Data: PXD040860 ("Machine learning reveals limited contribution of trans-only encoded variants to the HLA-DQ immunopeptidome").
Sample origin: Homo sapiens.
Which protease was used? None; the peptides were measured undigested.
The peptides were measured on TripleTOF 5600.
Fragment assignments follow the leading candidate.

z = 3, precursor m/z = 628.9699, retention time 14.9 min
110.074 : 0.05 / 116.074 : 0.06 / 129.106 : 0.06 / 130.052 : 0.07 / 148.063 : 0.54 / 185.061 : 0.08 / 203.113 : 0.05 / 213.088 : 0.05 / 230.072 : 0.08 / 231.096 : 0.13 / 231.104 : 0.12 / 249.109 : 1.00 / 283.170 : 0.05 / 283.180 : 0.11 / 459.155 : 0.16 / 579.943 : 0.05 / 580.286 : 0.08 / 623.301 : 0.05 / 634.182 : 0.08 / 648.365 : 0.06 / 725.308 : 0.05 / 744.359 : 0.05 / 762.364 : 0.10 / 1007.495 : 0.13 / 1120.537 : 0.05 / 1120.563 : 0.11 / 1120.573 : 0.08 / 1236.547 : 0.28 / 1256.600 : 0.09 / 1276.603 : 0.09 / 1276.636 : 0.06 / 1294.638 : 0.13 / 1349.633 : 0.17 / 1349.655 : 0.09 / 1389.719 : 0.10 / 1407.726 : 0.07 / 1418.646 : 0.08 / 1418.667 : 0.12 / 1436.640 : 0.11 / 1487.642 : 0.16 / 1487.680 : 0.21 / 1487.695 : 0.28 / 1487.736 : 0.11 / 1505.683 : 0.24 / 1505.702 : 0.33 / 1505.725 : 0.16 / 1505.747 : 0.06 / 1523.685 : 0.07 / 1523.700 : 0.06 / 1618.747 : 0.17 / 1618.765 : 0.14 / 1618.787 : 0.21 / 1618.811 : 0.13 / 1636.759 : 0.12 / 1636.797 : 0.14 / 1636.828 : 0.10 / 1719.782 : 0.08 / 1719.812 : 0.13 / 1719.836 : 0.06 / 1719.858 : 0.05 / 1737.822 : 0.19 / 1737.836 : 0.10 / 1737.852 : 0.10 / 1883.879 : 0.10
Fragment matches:
148.063 → y1 +E
249.109 → y2 +T
1236.547 → b11
1349.633 → b12 +L
1436.640 → b13 +S
1523.700 → b14 +S
762.364 → b14²⁺
1636.797 → b15 +I
1737.822 → b16 +T
130.052 → y1-H2O
231.096 → y2-H2O
1418.646 → b13-H2O
1505.683 → b14-H2O
1618.765 → b15-H2O
1719.812 → b16-H2O
623.301 → precursor-NH3³⁺
110.074 → Imm-H
Candidates, best first:
1. DNPGKVEHTEELSSITE	90%
Chemical formula: C78H125N21O33
Calculated monoisotopic mass: 1883.8749 Da
Precursor error: +6.9 ppm
Explained intensity: 41%
Backbone bonds with an ion: 6 of 16
Source protein: Interferon gamma receptor 1 (IFNGR1, P15260)
Measured neutral mass: 1883.888 Da
Residues the ladder does not order: D1-E11